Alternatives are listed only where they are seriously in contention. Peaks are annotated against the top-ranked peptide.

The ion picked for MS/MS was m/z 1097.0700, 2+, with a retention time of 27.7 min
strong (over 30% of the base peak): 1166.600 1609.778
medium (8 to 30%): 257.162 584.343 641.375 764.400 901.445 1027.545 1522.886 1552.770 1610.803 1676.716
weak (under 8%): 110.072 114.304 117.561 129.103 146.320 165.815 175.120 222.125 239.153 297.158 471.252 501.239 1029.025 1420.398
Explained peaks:
ion	m/z
y1	175.120
y7	764.400
y8	901.445
y11	1166.600
y15	1552.770
y16	1609.778
b2	257.162
b4	471.252
b5	584.343
b10	1027.545
b2-H2O	239.153
Imm-H	110.072
Proposed peptide: KQDVLGPSTTPPAHSSSNTIR (90%)
Modifications: none | Elemental formula: C92H153N29O33 | Calculated monoisotopic mass: 2192.1186 Da | Precursor mass error: +3.1 ppm | Matched intensity: 72% | Order not fixed by the main ion series: K1-Q2, D3-V4, P7-T10, P11-A13, S15-I20

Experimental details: The sample under study is from Homo sapiens. The protease here was trypsin. Peptide fragmentation: HCD.